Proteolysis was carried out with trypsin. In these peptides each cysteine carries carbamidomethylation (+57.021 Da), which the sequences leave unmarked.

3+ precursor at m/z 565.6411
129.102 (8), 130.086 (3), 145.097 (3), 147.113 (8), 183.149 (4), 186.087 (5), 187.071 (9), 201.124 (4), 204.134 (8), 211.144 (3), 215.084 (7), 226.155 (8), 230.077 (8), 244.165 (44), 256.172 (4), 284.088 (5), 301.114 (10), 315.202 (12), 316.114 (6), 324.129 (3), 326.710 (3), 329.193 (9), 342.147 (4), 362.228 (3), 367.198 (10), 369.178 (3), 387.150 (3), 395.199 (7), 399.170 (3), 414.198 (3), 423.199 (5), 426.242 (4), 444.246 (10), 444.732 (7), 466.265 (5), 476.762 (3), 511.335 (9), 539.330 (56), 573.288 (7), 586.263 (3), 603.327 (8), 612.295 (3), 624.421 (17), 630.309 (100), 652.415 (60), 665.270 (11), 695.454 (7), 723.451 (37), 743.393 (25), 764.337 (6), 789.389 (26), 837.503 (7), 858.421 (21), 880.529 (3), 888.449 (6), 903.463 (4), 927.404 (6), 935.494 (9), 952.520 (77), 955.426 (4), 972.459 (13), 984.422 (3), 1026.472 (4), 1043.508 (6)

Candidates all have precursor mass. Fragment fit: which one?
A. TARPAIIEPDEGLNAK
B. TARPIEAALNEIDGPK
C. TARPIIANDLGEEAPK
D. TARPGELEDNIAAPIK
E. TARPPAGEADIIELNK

Final answer: C, TARPIIANDLGEEAPK. In terms of matched b and y ions, the counts are 6 for A, 5 for B, 19 for C, 3 for D and 3 for E.

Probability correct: 0.99
Identified fragments:
m/z 129.102: y1-H2O
m/z 130.086: y1-NH3
m/z 145.097: a2
m/z 147.113: y1
m/z 183.149: internal-PI-CO
m/z 186.087: internal-AN
m/z 187.071: internal-GE
m/z 211.144: internal-PI
m/z 226.155: y2-H2O
m/z 230.077: internal-ND
m/z 244.165: y2
m/z 301.114: internal-AND
m/z 315.202: y3
m/z 316.114: internal-GEE
m/z 326.710: b6 2+
m/z 329.193: b3
m/z 362.228: b7 2+
m/z 387.150: internal-GEEA
m/z 414.198: internal-IAND
m/z 426.242: b4
m/z 444.246: y4
m/z 476.762: b9 2+
m/z 511.335: a5
m/z 539.330: b5
m/z 573.288: y5
m/z 612.295: y6-H2O
m/z 624.421: a6
m/z 630.309: y6
m/z 652.415: b6
m/z 695.454: a7
m/z 723.451: b7
m/z 743.393: y7
m/z 858.421: y8
m/z 935.494: b9-NH3
m/z 952.520: b9
m/z 972.459: y9
m/z 1026.472: y10-NH3
m/z 1043.508: y10